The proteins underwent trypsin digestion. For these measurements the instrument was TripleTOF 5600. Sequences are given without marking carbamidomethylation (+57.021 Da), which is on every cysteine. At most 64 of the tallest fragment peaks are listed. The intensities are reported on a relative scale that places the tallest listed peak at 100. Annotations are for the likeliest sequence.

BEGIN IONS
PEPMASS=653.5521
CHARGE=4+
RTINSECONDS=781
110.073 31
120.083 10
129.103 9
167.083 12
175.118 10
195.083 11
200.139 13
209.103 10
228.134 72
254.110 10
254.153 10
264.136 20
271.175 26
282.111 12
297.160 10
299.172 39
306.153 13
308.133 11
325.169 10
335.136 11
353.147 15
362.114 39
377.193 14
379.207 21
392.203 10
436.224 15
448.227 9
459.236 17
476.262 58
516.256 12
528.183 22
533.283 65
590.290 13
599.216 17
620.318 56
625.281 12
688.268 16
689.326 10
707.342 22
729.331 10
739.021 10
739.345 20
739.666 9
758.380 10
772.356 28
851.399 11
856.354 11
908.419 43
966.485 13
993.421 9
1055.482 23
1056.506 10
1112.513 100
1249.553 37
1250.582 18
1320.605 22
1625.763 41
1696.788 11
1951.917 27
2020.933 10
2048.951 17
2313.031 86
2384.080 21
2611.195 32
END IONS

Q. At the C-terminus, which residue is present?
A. Arginine, i.e. R.

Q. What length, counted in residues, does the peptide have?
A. 28 amino acid residues.

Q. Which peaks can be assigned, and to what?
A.
- 1112.513: y12
- 2313.031: y24
- 228.134: b3
- 533.283: y5
- 476.262: y4
- 620.318: y6
- 908.419: y10
- 1625.763: y17
- 299.172: b4
- 1249.553: y13
- 110.073: immonium H
- 1951.917: y21
- 271.175: a4
- 1055.482: y11
- 707.342: y7
- 1320.605: y14
- 2384.080: y25
- 379.207: y3
- 459.236: y4-17
- 377.193: APAH internal
- 306.153: PAH internal
- 200.139: a3
- 625.281: y13^2+
- 516.256: y5-17
- 851.399: y9
- 1696.788: y18
- 729.331: y15^2+
- 120.083: immonium F
- 175.118: y1
- 209.103: AH internal
- 2020.933: y22-98
- 689.326: y7-18

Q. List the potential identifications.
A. AGVAPPS(ph)PSAAPAHAHGFGGSSSGPGFR, probable, 85%; AGVAPPSPS(ph)AAPAHAHGFGGSSSGPGFR, outside chance, 10%
These differ only in where the modification sits.

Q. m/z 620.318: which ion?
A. That's y6 at m/z 620.318, in other words the last 6 residues (SGPGFR), charge 1+.

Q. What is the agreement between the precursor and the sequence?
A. The error is +1.1 ppm relative to the theoretical m/z of 653.5514.

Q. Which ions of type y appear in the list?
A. y1, y3, y4, y5, y6, y7, y9, y10, y11, y12, y13, y14, y15, y17, y18, y21, y24 and y25.

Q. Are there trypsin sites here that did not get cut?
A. None present.